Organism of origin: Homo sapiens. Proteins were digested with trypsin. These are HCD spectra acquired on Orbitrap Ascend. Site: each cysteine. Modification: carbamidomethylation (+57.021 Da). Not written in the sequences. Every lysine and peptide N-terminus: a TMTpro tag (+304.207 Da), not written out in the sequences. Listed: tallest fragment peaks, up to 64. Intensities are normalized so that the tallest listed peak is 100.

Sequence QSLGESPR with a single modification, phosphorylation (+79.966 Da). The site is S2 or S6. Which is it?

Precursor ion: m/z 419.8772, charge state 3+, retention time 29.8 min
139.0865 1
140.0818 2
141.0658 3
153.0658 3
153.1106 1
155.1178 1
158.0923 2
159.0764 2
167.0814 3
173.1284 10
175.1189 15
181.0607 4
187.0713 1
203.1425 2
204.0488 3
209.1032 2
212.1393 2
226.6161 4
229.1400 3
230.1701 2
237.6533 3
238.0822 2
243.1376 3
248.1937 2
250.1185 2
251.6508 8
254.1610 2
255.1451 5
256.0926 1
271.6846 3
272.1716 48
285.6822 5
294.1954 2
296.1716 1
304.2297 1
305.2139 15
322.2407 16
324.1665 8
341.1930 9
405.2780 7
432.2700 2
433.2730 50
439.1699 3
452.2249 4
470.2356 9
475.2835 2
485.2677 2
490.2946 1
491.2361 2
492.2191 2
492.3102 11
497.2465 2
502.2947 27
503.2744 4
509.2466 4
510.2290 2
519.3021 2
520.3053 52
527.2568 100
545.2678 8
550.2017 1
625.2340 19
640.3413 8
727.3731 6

There is a fit between y3 at 439.1699, b2 at 520.3053 and y5 at 625.2340 and S6, and none between y3 at 439.1699, b2 at 520.3053 and y5 at 625.2340 and S2. The answer is S6, corresponding to QSLGES(+79.97)PR.

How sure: secure, 99%
Explained peaks:
158.0923: y1-NH3
159.0764: int(GE-CO)
175.1189: y1
187.0713: int(GE)
254.1610: y2-H2O
255.1451: y2-NH3
272.1716: y2
305.2139: tag ion
341.1930: y3-H3PO4
405.2780: a1
433.2730: b1
439.1699: y3
470.2356: y4-H3PO4
492.3102: a2
502.2947: b2-H2O
503.2744: b2-NH3
520.3053: b2
527.2568: y5-H3PO4
550.2017: y4-H2O
625.2340: y5
640.3413: y6-H3PO4
727.3731: y7-H3PO4